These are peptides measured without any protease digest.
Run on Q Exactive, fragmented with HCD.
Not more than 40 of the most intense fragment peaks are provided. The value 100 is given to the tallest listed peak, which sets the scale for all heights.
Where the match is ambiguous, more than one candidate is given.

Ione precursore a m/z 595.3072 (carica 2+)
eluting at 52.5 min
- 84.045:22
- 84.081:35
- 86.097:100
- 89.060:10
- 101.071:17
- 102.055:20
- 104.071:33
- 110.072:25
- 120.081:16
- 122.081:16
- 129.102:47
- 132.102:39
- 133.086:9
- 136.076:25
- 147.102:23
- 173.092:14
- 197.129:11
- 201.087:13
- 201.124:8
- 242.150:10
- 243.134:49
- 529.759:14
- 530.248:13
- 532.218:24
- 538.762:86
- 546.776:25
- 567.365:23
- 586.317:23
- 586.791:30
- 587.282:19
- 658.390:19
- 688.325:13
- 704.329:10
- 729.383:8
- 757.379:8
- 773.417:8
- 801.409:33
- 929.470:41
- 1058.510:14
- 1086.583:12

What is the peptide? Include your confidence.
1. AETRETLQEL | 0.99

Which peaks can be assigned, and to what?
132.102 [y1+ +L], 201.087 [b2+ +AE], 587.282 [b5+ +TRE], 688.325 [b6+ +T], 801.409 [b7+ +L], 929.470 [b8+ +Q], 1058.510 [b9+ +E], 529.759 [b9++], 243.134 [y2-H2O+], 173.092 [a2+], 773.417 [a7+], 586.791 [parent-NH3++], 242.150 [internal LQ], 84.045 [imm(E-H2O)], 86.097 [imm(L/I)], 101.071 [imm(Q)], 102.055 [imm(E)]

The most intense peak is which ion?
The annotation at m/z 86.097 is imm(L/I), which stands for the immonium ion of leucine or isoleucine.

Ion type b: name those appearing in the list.
b2, b5, b6, b7, b8 and b9.

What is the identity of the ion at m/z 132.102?
The ion at m/z 132.102 is y1+, corresponding to the last residue (L), charge 1+.

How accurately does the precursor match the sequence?
Computed m/z 595.3066, giving +1.0 ppm error.